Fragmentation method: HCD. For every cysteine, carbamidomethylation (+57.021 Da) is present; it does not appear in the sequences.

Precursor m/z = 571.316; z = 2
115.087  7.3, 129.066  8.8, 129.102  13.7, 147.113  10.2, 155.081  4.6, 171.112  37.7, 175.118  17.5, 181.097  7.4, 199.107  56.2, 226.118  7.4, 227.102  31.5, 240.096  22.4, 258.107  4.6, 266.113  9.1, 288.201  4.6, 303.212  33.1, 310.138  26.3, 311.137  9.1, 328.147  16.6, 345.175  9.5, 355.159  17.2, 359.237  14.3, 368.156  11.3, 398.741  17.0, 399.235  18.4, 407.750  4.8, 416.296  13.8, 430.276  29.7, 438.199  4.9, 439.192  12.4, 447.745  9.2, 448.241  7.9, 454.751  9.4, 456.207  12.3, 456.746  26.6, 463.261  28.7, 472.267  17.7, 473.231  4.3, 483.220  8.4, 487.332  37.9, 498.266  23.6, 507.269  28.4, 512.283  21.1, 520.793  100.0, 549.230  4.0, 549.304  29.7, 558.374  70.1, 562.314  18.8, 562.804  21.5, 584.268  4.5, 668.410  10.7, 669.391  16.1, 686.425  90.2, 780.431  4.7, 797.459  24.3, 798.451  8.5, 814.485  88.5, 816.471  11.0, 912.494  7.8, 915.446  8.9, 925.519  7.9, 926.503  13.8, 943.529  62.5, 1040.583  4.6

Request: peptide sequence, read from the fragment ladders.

The precursor has m/z 571.316 and charge 2+, which gives a neutral mass of 1140.617 Da.

Stepping through the y ions from the C-terminus, beginning from water plus a proton (19.018):
y1 147.113: +128.095 = K
y2 303.212: +156.099 = R
y3 416.296: +113.084 = L/I
y4 487.332: +71.036 = A
y5 558.374: +71.042 = A
y6 686.425: +128.051 = Q
y7 814.485: +128.060 = Q
y8 943.529: +129.044 = E
y9 1040.583: +97.054 = P
Beyond the last y ion, up to the whole peptide (MH+): 101.04 = T

Beginning at a proton (1.007), read the b ions from the N-terminus:
b2 199.107: +198.100 = a gap that fits P + T (order open)
b3 328.147: +129.040 = E
b4 456.207: +128.060 = Q
b5 584.268: +128.061 = Q

Match = TPEQQAAIRK, mass (calc.) = 1140.625 Da. Note that the steps do not separate L from I.

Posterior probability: 99%
Fragment annotation: 129.10 y1-H2O | 147.11 y1 | 171.11 a2 | 181.10 b2-H2O | 199.11 b2 | 227.10 int. PE | 240.10 int. EQ-H2O | 258.11 int. EQ | 303.21 y2 | 310.14 b3-H2O | 328.15 b3 | 355.16 int. PEQ | 399.24 y7-NH3 2+ | 407.75 y7 2+ | 416.30 y3 | 438.20 b4-H2O | 456.21 b4 | 463.26 y8-H2O 2+ | 472.27 y8 2+ | 483.22 int. PEQQ | 487.33 y4 | 498.27 b9 2+ | 512.28 y9-NH3 2+ | 520.79 y9 2+ | 558.37 y5 | 562.31 p-H2O 2+ | 562.80 p-NH3 2+ | 584.27 b5 | 686.43 y6 | 797.46 y7-NH3 | 814.49 y7 | 925.52 y8-H2O | 926.50 y8-NH3 | 943.53 y8 | 1040.58 y9